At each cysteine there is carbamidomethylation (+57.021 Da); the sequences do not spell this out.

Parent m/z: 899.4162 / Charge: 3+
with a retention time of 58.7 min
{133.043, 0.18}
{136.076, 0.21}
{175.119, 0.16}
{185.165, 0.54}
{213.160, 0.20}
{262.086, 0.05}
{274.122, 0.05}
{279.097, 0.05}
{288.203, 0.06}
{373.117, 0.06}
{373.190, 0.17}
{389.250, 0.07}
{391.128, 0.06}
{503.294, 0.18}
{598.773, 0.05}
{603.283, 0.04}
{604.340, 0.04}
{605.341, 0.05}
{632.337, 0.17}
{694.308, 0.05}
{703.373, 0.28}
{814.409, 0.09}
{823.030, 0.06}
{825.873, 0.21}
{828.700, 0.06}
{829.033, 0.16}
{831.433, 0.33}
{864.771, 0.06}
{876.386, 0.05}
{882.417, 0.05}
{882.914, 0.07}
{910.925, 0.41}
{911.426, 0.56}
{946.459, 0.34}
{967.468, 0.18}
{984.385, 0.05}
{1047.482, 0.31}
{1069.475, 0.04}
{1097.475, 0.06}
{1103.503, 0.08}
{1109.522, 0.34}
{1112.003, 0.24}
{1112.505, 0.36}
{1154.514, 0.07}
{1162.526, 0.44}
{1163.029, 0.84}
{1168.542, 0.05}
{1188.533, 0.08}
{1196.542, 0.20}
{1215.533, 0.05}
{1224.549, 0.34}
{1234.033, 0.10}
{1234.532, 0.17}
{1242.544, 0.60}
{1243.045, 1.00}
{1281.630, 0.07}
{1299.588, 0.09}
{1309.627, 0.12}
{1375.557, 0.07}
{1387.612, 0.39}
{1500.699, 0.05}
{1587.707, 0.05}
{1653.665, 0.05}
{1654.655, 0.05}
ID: no confident match
Precursor neutral mass: 2695.227 Da

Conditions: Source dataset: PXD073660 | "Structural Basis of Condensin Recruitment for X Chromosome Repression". Sample: Caenorhabditis elegans. Recorded for this sample: treatment: BS3 cross-linking; dose: 0.5 mM BS3; extract: in-gel trypsin digest of cross-linked bands. The protease here was trypsin. The instrument in this experiment was Orbitrap Ascend.